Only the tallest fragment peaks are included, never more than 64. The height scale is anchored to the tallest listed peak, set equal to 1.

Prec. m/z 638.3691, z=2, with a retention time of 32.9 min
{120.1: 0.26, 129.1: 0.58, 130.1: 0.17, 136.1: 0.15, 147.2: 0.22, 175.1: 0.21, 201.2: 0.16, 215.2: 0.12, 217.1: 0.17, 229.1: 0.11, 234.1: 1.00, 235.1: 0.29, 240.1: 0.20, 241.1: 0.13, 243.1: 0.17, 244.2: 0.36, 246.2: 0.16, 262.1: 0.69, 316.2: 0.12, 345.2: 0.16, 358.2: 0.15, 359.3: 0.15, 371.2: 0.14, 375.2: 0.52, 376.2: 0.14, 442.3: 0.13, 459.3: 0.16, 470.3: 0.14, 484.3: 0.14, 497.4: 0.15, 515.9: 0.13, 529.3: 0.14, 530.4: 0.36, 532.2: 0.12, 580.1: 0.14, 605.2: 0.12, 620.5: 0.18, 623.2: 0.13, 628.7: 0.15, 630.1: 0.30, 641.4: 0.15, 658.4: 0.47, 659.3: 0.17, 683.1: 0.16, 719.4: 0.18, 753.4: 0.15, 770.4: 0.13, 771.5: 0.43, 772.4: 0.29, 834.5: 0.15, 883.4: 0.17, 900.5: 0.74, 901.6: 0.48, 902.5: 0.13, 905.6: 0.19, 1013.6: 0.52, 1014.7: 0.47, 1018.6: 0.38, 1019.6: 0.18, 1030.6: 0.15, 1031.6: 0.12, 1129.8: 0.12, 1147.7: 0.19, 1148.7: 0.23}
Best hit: KEIADNFVLVK - near certain
Formula: C59H98N14O17 | Precursor error: +0.2 ppm | Matched intensity: 31% | Cleavages seen: 8 of 10 | Stretches of unproven order: N6-V8
Peak identities: imm F 120.1, y1-H2O 129.1, y1 147.2, b2-H2O 240.1, y2 246.2, y3 359.3, b3 371.2, b4 442.3, a5 529.3, y6 719.4, y7 834.5, b8-NH3 900.5, b8-NH3 13C 901.6, y8 905.6, y9 1018.6, y9 13C 1019.6, b9 1030.6, b9 13C 1031.6, y10 1147.7

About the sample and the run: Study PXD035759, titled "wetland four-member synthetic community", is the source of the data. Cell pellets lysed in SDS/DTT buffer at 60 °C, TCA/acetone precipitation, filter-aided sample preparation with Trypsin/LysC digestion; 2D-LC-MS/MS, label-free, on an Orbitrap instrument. Sample details: organism: Ruminiclostridium cellulolyticum + Desulfovibrio vulgaris + Methanospirillum hungatei + Methanosaeta concilii; strain: H10 + Hildenborough + JF-1 + GP6; material: cells (quad-culture cell pellet); medium: modified VM medium with 10 g/L cellulose. Cleaved with trypsin. Spectra from LTQ Orbitrap Elite, fragmentation method HCD. MS2 resolution: low (0.5 m/z tolerance).